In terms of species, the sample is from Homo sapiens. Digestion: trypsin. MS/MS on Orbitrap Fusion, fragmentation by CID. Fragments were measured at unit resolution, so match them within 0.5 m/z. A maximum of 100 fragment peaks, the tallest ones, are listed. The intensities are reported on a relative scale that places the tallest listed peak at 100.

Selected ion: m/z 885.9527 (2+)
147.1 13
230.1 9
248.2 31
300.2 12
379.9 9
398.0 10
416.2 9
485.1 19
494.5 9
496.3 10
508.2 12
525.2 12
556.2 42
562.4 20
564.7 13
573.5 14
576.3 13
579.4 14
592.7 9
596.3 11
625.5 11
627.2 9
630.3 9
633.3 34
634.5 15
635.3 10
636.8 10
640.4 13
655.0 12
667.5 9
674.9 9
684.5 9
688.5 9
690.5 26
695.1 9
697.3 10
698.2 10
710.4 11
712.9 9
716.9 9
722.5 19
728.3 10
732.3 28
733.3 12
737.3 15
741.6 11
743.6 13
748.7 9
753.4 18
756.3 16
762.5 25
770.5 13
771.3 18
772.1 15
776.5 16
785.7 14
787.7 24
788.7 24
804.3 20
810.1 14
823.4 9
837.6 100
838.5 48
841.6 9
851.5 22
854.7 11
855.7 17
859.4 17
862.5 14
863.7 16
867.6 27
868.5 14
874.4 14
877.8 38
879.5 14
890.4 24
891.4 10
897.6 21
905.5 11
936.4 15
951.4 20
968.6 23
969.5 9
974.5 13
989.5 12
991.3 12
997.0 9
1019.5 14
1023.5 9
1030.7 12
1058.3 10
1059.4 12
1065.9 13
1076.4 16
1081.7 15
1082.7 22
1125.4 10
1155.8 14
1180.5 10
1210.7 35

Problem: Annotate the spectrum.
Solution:
* 147.1 = y1 +Q
* 248.2 = y2 +T
* 562.4 = y5 +SNI
* 690.5 = y6 +Q
* 300.2 = b4
* 525.2 = b6 +PQ
* 596.3 = b7 +A
* 968.6 = b11
* 1081.7 = b12 +L
* 579.4 = b7-NH3
* 879.5 = b10-H2O
* 969.5 = b11 iso1

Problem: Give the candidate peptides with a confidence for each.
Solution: GAGNPQASTLALQSNITQ
Confidence: 0.99
Alternative assignments: none

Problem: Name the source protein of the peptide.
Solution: Treacle protein (TCOF1, Q13428), residues 1280 to 1297.

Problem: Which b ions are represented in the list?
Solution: b4, b6, b7, b11 and b12.